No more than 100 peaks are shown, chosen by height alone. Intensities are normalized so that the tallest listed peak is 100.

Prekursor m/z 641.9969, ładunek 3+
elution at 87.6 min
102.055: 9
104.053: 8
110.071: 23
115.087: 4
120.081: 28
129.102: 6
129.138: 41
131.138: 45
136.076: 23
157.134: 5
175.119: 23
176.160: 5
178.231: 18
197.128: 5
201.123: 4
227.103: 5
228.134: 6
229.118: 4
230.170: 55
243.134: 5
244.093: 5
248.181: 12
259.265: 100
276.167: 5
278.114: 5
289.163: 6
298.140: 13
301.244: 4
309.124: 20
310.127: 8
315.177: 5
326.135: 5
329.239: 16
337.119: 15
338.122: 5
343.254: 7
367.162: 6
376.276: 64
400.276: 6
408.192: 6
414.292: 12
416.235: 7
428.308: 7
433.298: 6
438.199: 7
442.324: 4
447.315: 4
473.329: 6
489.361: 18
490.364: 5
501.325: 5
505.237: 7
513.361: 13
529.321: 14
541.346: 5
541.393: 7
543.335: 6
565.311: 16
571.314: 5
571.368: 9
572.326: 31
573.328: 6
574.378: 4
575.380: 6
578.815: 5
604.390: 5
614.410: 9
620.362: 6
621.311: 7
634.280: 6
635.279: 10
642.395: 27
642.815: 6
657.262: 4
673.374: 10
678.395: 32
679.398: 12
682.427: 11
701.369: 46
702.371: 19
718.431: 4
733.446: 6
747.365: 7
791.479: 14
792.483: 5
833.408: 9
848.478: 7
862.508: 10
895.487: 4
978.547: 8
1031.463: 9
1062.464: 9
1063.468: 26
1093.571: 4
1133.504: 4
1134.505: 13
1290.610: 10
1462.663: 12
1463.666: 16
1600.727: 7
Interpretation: (tmt)-VAGDEMDDAIINYIR
Estimated probability: 99%
Modified residues: a TMT 6/10/11-plex tag on the N-terminus; Molecular formula: C80[13C]4H135N20[15N]O28S; Intensity explained: 35%; Cleavages seen: 9 of 14; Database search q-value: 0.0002; Protein match: Cell shape-determining protein MreB (mreB, Q01465); Organism: Bacillus subtilis
Peak annotations: 102.06 imm E; 104.05 imm M; 129.14 tag reporter; 131.14 tag reporter; 136.08 imm Y; 175.12 y1; 230.17 whole tag; 244.09 internal-AGD; 301.24 a1; 329.24 b1; 400.28 b2; 565.31 y4; 572.33 b4; 573.33 b4 iso1; 673.37 a5; 678.40 y5; 679.40 y5 iso1; 701.37 b5; 702.37 b5 iso1; 791.48 y6; 792.48 y6 iso1; 1062.46 b8; 1133.50 b9

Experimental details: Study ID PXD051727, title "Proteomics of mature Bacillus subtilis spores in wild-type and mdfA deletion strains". Species of origin: Bacillus subtilis PY79. Sample conditions: strain: PY79; material: mature spores; extract: high pH reversed-phase peptide fraction; fraction: 2. Digestion protease: trypsin. Source instrument: Orbitrap Fusion.